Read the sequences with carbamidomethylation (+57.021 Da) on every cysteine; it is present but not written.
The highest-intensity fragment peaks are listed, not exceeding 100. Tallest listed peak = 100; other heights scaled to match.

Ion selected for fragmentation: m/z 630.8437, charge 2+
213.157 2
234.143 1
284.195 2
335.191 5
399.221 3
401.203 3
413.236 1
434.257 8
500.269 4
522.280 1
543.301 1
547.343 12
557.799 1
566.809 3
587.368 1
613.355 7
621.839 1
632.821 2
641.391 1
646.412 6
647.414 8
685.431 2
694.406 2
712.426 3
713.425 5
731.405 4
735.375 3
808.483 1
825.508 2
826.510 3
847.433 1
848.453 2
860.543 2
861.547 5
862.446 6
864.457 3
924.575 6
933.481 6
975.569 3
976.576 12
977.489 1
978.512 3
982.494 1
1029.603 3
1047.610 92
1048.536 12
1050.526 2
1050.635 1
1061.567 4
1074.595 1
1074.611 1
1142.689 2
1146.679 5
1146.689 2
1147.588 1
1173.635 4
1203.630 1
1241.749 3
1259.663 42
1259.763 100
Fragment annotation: y5 (735.375), y6 (848.453), y7 (977.489), y8 (1048.536), y9 (1147.588), b2 (213.157), b3 (284.195), b4 (413.236), b9(2+) (557.799), parent-H2O(2+) (621.839)
Peptide candidates:
1. IVAELQDK[hydroxyisobutyryl]MK | 25%
2. IVAELQDKMK[hydroxyisobutyryl] | 15%

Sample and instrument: Sample: Mus musculus. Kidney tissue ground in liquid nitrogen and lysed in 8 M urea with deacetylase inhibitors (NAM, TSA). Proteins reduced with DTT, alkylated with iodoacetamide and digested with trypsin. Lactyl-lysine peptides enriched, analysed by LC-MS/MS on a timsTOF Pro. Conditions of this sample: material: kidney. Proteins were subjected to digestion with trypsin. Mass spectrometer used: timsTOF Pro. Note that fragments of known charge are reported as if singly charged.